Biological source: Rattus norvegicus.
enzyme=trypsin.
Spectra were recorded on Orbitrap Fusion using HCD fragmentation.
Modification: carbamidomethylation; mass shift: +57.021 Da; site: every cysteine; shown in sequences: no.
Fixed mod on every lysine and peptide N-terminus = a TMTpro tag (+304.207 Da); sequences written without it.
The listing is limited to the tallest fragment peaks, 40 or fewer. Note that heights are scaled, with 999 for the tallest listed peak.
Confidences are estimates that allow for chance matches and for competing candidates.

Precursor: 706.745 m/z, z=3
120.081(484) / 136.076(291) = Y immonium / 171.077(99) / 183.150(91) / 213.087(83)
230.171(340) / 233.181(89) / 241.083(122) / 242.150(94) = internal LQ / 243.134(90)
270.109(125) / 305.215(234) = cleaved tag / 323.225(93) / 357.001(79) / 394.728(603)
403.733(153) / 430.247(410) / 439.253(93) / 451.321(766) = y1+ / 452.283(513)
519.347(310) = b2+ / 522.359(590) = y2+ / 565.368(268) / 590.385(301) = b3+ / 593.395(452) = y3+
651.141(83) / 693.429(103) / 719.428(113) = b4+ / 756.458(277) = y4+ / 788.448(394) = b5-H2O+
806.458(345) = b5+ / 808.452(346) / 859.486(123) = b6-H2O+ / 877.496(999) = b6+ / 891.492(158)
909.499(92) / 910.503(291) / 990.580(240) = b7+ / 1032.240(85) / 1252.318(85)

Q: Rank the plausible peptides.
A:
1) TLAESALQMLYAAK	0.99